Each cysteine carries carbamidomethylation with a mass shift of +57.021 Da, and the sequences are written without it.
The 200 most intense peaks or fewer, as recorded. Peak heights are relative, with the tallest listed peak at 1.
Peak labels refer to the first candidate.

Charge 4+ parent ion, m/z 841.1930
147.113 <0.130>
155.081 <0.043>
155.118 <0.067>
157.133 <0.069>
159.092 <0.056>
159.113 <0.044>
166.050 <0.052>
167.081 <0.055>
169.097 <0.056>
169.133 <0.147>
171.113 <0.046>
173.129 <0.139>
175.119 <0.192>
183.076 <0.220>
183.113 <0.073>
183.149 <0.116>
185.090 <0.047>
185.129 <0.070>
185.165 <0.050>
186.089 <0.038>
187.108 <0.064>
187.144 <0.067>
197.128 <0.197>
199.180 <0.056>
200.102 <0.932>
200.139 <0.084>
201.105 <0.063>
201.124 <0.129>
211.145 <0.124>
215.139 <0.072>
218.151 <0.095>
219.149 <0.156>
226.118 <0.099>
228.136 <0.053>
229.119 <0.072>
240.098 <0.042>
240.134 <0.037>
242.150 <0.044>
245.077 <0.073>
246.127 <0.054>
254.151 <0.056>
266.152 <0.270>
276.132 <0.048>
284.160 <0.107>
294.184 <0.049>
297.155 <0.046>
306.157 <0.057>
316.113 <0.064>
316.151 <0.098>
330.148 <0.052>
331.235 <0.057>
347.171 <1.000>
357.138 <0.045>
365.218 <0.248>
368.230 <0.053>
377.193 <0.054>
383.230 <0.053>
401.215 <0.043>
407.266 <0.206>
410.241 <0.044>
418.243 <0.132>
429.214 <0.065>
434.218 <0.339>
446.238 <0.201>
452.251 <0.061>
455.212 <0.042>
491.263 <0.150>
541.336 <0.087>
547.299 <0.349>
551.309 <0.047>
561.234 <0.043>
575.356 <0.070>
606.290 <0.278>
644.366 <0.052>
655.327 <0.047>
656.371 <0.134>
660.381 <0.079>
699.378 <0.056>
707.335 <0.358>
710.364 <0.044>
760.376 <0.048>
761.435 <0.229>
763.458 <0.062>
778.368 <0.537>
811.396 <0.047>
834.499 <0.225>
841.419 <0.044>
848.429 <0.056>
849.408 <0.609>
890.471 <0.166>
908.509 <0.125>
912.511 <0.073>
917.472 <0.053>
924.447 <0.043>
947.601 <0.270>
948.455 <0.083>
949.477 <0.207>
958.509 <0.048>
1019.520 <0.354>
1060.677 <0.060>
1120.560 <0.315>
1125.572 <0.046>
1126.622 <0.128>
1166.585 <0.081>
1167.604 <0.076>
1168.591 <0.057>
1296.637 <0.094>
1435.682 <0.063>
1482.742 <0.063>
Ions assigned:
y1 +R: 175.12
y2 +M: 306.16
y3 +A: 377.19
y4 +G: 434.22
y5 +L: 547.30
y6 +I: 660.38
y7 +T: 761.44
y8 +E: 890.47
y9 +E: 1019.52
y10 +T: 1120.56
y13 +DSI: 1435.68
b2 +AI: 185.13
b5 +LKD: 541.34
b7^2+ +PP: 368.23
b8 +V: 834.50
b9 +I: 947.60
b10 +L: 1060.68
a2: 157.13
internal LGA: 242.15
internal DEA: 316.11
internal SLD: 316.15
internal PPVI: 407.27
What it could be:
1) AILKDPPVILYDEATSSLDSITEETILGAMR	99%
Elemental formula: C148H245N35O51S
Calculated monoisotopic mass: 3360.7374 Da
Precursor mass error: +1.6 ppm
Matched intensity: 25%
Stretches of unproven order: A1-I2, L3-D5, Y11-L18, D19-I21

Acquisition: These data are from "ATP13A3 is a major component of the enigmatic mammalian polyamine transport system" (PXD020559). The sample under study is from Cricetulus griseus. Sample conditions: strain: CHO cells; material: cells; extract: membrane fraction. Proteolytic enzyme: trypsin. Note that the instrument was Q Exactive HF. The peak lists were processed by MaxQuant, which moves fragments of known charge to their 1+ m/z.